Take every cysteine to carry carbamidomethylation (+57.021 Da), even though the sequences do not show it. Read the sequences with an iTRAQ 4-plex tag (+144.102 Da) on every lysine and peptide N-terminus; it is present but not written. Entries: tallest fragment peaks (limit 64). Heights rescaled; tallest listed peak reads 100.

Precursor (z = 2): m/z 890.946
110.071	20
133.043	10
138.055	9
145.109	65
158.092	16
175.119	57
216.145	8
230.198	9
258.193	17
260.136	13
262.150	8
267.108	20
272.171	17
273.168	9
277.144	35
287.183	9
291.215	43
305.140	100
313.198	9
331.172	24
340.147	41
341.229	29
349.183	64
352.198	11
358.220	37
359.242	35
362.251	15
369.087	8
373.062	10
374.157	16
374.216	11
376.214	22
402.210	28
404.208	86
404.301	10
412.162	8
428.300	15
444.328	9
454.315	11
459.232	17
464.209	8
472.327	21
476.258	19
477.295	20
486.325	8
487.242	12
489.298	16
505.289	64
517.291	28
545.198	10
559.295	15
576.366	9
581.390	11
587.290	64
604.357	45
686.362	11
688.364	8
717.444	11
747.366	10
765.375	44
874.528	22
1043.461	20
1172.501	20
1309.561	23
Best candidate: ITIHEYDSITDSSR, probability 99%
Cleavages seen: 10 of 13
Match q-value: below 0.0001
From protein: Inositol 1,4,5-trisphosphate-gated calcium channel ITPR2 (Itpr2, Q9Z329)
Organism: Mus musculus
Stretches of unproven order: Y6-D7, S8-T10
Ion assignments: 145.109 (cleaved tag) | 349.183 (y3+) | 175.119 (y1+) | 765.375 (y7+) | 359.242 (b2+) | 341.229 (b2-H2O+) | 331.172 (y3-H2O+) | 1309.561 (y11+) | 472.327 (b3+) | 1172.501 (y10+) | 110.071 (H immonium) | 1043.461 (y9+) | 258.193 (b1+) | 158.092 (y1-NH3+) | 454.315 (b3-H2O+) | 352.198 (int TIH) | 545.198 (int HEYD) | 747.366 (y7-H2O+) | 444.328 (a3+) | 230.198 (a1+) | 262.150 (y2+) | 464.209 (y4+)

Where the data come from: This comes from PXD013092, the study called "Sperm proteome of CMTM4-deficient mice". Material from Mus musculus was analysed. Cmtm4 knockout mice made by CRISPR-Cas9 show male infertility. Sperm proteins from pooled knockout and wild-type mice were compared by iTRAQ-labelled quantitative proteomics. Recorded for this sample: material: sperm; itraq mix: Cmtm4 knockout and wild type. Protease for the digest: trypsin. The instrument in this experiment was Q Exactive.